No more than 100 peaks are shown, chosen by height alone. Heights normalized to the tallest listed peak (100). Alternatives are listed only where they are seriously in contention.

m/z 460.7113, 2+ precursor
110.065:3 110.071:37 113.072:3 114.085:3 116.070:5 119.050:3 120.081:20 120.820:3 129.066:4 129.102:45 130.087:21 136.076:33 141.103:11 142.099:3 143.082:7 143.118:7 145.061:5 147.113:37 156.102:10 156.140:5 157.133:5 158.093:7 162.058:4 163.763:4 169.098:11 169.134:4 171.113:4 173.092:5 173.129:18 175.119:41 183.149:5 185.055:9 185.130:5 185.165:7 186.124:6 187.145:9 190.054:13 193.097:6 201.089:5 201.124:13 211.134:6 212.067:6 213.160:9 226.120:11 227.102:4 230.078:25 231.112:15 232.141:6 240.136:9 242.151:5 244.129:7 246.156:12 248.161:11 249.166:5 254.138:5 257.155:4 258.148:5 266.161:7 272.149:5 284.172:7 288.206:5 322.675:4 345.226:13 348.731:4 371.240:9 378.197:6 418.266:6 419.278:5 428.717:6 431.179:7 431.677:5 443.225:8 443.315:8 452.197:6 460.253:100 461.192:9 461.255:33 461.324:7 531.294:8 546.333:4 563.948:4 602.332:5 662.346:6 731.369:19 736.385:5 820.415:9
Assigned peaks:
mz,ion
175.119,y_1+
288.206,y_2+
531.294,y_4+
602.332,y_5+
731.369,y_6+
190.054,b_1+
158.093,y_1-NH3+
162.058,a_1+
428.717,p-CH4SO++
452.197,p-NH3++
Peptide call: (ac)-M(ox)EAENIR (prob. 90%)
PTMs: acetylation on the N-terminus and oxidation on M1
Monoisotopic mass: 919.4069 Da
Error: +1.2 ppm
Explained intensity: 12%

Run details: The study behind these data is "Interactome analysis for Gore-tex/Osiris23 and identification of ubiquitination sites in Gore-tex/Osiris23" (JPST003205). Sample from Drosophila melanogaster. The sample: strain: Schneider 2 (S2) cells; material: cultured cells; medium: Sf-900II serum-free medium. The proteins underwent trypsin digestion.